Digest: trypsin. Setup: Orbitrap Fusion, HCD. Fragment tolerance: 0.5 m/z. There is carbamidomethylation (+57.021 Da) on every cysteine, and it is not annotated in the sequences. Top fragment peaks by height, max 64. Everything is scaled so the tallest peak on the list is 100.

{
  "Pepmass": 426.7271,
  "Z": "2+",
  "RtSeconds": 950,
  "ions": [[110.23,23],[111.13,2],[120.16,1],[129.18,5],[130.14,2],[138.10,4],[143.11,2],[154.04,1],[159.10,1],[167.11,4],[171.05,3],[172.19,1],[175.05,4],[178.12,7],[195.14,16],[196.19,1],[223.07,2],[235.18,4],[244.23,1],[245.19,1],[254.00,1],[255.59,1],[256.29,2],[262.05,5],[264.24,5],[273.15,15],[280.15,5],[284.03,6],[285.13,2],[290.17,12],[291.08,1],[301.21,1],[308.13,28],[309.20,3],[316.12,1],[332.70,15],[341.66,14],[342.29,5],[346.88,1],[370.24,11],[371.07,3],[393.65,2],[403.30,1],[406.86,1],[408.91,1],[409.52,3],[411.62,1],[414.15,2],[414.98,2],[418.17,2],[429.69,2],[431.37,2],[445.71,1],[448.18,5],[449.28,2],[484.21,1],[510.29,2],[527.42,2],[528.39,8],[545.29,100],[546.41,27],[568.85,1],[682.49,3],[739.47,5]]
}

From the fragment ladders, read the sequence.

The neutral mass is 851.440 Da for the 2+ precursor at m/z 426.7271.

From the C-terminus, the y series, with water plus one proton (19.018) as its origin:
y1 175.05: +156.03 = R
y2 262.05: +87.00 = S
y3 448.18: +186.13 = W
y4 545.29: +97.11 = P
y6 739.47: +194.18 = possibly G + H, or P + P
From the final y ion to the full peptide (MH+): 112.98 = L/I

b ions: N-terminus first, starting mass one proton (1.007):
b2 171.05: +170.04 = possibly A + V, or G + L/I
b3 308.13: +137.08 = H

Joining the ladders at b 171.05 and y 739.47: 57.07 = G

The matched sequence, IGHPWSR, has a theoretical mass of 851.440 Da. Note that the steps do not separate L from I.

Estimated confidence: confident
Peak annotations: 175.05 (y1 +R), 262.05 (y2 +S), 448.18 (y3 +W), 545.29 (y4 +P), 273.15 (y4^2), 341.66 (y5^2 +H), 739.47 (y6 +G), 370.24 (y6^2), 171.05 (b2 +IG), 308.13 (b3 +H), 332.70 (y5-H2O^2), 290.17 (b3-H2O), 280.15 (a3), 110.23 (immonium H), 449.28 (y3 M+1), 546.41 (y4 M+1)